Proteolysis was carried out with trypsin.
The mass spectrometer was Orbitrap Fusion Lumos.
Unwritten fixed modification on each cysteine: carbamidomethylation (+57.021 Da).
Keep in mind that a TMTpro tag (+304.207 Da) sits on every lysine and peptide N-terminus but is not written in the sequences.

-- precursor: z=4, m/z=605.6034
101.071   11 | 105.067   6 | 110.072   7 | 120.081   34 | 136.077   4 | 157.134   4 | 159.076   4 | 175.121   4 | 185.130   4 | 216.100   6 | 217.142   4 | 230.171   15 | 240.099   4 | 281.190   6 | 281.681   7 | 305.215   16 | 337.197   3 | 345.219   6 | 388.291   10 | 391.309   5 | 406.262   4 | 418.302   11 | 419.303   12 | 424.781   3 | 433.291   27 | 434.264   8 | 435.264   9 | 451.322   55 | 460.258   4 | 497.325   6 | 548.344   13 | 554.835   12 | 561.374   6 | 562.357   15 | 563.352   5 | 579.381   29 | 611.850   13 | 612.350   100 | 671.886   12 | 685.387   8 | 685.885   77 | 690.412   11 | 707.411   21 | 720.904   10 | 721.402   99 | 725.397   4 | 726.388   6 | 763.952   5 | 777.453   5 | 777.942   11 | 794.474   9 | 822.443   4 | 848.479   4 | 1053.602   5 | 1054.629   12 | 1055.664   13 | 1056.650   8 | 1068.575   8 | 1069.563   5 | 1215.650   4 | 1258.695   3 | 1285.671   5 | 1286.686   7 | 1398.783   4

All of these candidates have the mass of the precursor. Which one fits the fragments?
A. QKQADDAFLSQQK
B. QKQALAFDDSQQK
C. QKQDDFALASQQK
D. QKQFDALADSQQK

Chosen: C (QKQDDFALASQQK).

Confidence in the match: 99%
Fragment matches:
451.322	y1
579.381	y2
794.474	y4
433.291	b2^2
497.325	b3^2
554.835	b4^2
612.350	b5^2
685.885	b6^2
721.402	b7^2
777.942	b8^2
561.374	y2-18
562.357	y2-17
281.681	y2-17^2
690.412	y3-17
848.479	y5-17
424.781	b2-17^2
157.134	internal AL-28
159.076	internal AS
185.130	internal AL
216.100	internal SQ
101.071	imm(Q)
120.081	imm(F)
305.215	intact tag